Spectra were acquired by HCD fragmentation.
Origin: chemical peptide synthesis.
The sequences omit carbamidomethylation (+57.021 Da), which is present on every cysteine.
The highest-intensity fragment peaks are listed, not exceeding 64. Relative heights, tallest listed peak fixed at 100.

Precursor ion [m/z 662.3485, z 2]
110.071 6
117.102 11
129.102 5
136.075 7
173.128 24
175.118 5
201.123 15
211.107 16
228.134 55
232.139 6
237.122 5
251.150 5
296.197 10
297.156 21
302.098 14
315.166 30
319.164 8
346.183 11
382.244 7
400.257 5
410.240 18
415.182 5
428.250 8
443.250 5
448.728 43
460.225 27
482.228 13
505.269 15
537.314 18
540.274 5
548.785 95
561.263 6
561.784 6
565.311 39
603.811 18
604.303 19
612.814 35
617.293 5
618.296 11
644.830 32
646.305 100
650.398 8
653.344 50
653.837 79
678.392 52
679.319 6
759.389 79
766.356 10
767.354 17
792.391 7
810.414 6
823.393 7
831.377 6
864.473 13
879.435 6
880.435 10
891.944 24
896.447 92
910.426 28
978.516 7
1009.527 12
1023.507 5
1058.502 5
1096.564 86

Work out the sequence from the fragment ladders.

For precursor m/z 662.3485 and charge 2+: neutral mass 1322.682 Da.

y fragments, read from the C-terminus, starting with one water and one proton (19.018):
y1 175.118: +156.100 = R
y2 232.139: +57.021 = G
y3 346.183: +114.044 = N
y4 460.225: +114.042 = N
y5 646.305: +186.080 = W
y6 759.389: +113.084 = L/I
y7 896.447: +137.058 = H
y8 1009.527: +113.080 = L/I
y9 1096.564: +87.037 = S
Remainder from the last y ion to MH+: 227.13 = a gap (could be A + R, or L/I + N, or Q + V, in either order)

For the b series, read from the N-terminus and start from a proton (1.007):
b2 228.134: +227.127 = a gap (could be A + R, or L/I + N, or Q + V, in either order)
b3 315.166: +87.032 = S
b4 428.250: +113.084 = L/I
b5 565.311: +137.061 = H
b6 678.392: +113.081 = L/I
b7 864.473: +186.081 = W
b8 978.516: +114.043 = N
Whole peptide (MH+, less water) minus the last b ion: 327.16 = a gap of unknown composition

Reading, N- to C-terminus: <227.127>SLHLWNNGR (unresolved stretches are given as masses). Each L may be isoleucine.

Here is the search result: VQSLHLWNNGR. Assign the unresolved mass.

227.127 Da is VQ, whose residues add up to 227.127.
Whole peptide: calculated 1322.684 Da, measured 1322.682.

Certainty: very strong, 99%
Fragment assignments: 646.305 = y5, 548.785 = y9^2, 896.447 = y7, 1096.564 = y9, 653.837 = parent-NH3^2, 759.389 = y6, 228.134 = b2, 678.392 = b6, 653.344 = parent-H2O^2, 448.728 = y7^2, 565.311 = b5, 612.814 = y10^2, 315.166 = b3, 460.225 = y4, 173.128 = int. SL-CO, 297.156 = b3-H2O, 604.303 = y10-NH3^2, 537.314 = a5, 410.240 = b4-H2O, 603.811 = y10-H2O^2, 211.107 = b2-NH3, 505.269 = y8^2, 201.123 = int. SL, 864.473 = b7, 1009.527 = y8, 346.183 = y3, 428.250 = b4, 650.398 = a6, 978.516 = b8, 232.139 = y2, 110.071 = H immonium, 400.257 = a4, 175.118 = y1, 540.274 = y9-NH3^2, 251.150 = int. LH